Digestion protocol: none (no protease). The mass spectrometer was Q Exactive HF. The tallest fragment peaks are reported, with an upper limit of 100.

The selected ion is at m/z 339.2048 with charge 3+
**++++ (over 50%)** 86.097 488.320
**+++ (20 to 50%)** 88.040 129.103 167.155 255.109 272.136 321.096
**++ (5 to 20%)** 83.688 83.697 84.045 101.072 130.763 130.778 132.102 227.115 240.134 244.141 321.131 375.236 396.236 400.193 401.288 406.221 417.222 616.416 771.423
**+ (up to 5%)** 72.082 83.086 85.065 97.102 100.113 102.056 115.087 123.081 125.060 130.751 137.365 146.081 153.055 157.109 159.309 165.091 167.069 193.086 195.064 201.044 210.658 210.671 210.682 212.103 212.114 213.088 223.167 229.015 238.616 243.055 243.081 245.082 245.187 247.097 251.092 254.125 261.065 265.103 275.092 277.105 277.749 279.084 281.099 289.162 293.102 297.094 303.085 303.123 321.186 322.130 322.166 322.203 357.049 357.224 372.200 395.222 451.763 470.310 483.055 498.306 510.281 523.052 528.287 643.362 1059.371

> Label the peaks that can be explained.
132.10 [y1 +L] | 245.19 [y2 +I] | 401.29 [y3 +R] | 488.32 [y4 +S] | 616.42 [y5 +K] | 272.14 [b2 +DR] | 400.19 [b3 +Q] | 528.29 [b4 +K] | 771.42 [b6 +SR] | 470.31 [y4-H2O] | 254.13 [b2-H2O] | 255.11 [b2-NH3] | 510.28 [b4-H2O] | 88.04 [a1] | 244.14 [a2] | 372.20 [a3] | 357.22 [internal SRI] | 84.05 [immonium Q-NH3] | 86.10 [immonium L/I] | 101.07 [immonium Q]

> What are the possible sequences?
  DRQKSRIL [0.99]

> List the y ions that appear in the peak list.
y1, y2, y3, y4 and y5.

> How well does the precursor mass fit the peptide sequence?
We calculate m/z 339.2051, so the error is -0.8 ppm.

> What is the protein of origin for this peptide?
U3 small nucleolar RNA-associated protein 4 homolog (UTP4, Q969X6), residues 142 to 149.